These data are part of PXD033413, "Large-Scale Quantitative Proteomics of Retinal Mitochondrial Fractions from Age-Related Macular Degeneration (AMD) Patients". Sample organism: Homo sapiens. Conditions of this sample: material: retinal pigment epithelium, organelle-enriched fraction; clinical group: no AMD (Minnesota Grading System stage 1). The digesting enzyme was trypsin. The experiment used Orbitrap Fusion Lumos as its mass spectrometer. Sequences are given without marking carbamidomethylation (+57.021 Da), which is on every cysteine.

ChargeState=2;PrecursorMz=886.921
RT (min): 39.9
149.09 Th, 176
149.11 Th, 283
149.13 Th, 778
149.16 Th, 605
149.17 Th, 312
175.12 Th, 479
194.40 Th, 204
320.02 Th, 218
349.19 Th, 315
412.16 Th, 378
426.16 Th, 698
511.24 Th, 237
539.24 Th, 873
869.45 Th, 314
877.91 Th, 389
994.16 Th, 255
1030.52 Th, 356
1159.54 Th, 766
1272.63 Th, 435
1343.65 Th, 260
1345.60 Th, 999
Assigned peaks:
175.12,y1
1030.52,y8
1159.54,y9
1272.63,y10
1343.65,y11
412.16,b3-H2O
877.91,prec-H2O(2+)
Call: EWNALETECHSLKR
Probability correct: 90%
Calculated mass: 1771.8312 Da
Backbone bonds with an ion: 5 of 13
Protein: Sarcolemmal membrane-associated protein (SLMAP, Q14BN4)
Residues: 665-678
Protein's organism: Homo sapiens
Measured neutral mass: 1771.827 Da
Order not shown by the fragments: E1-N3, T7-K13